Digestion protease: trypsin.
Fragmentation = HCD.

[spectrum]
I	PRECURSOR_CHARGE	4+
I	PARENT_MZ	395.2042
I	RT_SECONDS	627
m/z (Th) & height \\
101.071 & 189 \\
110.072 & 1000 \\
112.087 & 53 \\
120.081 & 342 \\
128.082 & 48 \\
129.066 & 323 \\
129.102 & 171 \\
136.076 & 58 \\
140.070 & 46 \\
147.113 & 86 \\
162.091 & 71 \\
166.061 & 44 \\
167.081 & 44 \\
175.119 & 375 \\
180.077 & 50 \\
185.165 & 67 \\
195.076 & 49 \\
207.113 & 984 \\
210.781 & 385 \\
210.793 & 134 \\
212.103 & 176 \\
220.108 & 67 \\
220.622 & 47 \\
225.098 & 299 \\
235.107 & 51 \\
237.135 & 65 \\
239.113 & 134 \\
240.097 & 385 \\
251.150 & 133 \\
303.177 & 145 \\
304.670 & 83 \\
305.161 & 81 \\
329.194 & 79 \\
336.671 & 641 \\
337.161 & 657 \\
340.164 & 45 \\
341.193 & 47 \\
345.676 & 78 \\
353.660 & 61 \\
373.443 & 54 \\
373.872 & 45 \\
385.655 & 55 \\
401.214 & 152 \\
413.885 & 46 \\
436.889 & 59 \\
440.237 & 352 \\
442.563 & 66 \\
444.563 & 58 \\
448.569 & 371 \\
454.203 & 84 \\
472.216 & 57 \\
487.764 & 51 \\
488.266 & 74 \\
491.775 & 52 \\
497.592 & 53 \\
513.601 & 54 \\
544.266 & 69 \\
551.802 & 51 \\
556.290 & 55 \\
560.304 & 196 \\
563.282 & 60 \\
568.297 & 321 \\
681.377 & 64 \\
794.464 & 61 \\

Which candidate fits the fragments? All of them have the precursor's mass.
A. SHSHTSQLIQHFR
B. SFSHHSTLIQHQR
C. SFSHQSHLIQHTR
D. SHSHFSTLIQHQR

Answer: B

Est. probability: 99%
Identified fragments: 101.07 immonium Q | 110.07 immonium H | 112.09 immonium R-NH3 | 120.08 immonium F | 175.12 y_1 | 207.11 a_2 | 220.62 y_3 2+ | 225.10 internal SH | 235.11 b_2 | 303.18 y_2 | 341.19 y_5 2+ | 373.44 y_12 4+ | 373.87 y_9 3+ | 440.24 y_3 | 448.57 y_11 3+ | 491.78 y_8 2+ | 497.59 y_12 3+ | 560.30 y_9 2+ | 568.30 y_4 | 681.38 y_5 | 794.46 y_6